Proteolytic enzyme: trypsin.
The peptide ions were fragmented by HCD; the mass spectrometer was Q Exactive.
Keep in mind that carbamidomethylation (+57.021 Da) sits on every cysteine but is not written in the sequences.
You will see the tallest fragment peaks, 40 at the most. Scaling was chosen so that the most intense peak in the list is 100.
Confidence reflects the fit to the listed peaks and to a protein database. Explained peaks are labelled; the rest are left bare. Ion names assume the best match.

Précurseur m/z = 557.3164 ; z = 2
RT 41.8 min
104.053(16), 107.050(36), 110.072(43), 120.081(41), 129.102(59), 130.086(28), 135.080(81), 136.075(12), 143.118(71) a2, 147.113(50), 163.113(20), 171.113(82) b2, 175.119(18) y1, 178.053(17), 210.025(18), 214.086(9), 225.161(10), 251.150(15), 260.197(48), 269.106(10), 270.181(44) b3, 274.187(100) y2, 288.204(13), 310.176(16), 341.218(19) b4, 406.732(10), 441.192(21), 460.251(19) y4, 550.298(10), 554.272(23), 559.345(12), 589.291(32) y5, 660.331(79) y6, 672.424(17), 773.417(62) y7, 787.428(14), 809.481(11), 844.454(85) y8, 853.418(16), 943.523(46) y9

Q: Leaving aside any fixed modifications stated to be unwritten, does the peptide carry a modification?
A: Modifications to report: none.

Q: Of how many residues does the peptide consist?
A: 11 residues long.

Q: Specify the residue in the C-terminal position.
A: Arginine (R)

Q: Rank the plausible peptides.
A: AVVALAEADVR
Match probability: 99%

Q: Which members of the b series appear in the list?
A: b2, b3 and b4.

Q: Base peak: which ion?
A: It is y2 at m/z 274.187: the last 2 residues (VR), charge 1+.

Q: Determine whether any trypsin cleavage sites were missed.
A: The peptide contains none.